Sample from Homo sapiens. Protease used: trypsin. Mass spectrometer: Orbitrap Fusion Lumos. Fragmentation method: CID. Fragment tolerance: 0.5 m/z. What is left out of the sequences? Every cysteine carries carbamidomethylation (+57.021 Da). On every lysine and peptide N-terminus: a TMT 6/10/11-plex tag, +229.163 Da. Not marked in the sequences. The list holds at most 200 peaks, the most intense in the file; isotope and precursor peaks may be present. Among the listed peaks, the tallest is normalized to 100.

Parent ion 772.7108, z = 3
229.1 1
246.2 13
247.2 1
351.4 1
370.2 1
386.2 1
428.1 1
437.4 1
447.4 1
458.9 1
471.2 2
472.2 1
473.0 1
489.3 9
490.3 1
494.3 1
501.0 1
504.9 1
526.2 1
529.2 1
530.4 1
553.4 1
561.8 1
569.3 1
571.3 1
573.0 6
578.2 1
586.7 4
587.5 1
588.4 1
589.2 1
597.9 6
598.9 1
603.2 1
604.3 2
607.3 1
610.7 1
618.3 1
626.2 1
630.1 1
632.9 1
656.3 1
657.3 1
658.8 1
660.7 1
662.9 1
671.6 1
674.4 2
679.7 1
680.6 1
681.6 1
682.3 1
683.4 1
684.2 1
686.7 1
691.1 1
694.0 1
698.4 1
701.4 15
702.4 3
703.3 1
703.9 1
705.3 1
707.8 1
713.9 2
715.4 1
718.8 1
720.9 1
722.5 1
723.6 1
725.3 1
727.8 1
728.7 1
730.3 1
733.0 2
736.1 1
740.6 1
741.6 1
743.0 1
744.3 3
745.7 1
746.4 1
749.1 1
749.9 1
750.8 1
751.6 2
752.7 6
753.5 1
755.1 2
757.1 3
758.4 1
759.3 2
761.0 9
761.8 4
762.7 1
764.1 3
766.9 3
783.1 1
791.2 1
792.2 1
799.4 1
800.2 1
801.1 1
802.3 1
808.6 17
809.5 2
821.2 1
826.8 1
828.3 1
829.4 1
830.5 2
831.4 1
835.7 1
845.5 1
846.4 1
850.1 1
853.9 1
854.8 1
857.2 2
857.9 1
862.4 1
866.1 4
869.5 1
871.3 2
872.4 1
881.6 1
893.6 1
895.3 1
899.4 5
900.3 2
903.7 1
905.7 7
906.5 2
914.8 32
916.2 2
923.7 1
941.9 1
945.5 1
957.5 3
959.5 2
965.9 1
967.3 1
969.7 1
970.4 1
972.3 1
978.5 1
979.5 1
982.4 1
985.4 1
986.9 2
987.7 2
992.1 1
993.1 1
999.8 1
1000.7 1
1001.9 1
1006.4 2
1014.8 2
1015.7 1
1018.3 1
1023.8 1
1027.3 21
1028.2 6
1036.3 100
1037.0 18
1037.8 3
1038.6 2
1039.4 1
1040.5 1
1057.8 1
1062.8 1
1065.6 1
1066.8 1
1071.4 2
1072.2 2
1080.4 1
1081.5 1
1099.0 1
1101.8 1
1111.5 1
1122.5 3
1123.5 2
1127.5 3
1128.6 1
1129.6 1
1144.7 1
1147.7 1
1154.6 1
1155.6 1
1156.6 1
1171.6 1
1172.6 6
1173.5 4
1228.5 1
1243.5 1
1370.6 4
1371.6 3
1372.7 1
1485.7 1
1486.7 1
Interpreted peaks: y2 at 246.2, y4 at 489.3, y4 iso1 at 490.3, b9^2+ at 597.9, y5 at 604.3, b4 at 701.4, b4 iso1 at 702.4, parent-18^3+ at 766.9, y14^2+ at 808.6, y15^2+ at 866.1, b14^2+ at 914.8, b16-18^2+ at 1027.3, b16^2+ at 1036.3, y9 at 1122.5, y9 iso1 at 1123.5
Best match: RAEDGSVIDYELIDQDAR with a sodium ion in place of a proton (+21.982 Da) (unlocalised) (fairly high, 90%)
Protein match: Annexin A2 (ANXA2, P07355) | Organism: Homo sapiens | Measured neutral mass: 2315.111 Da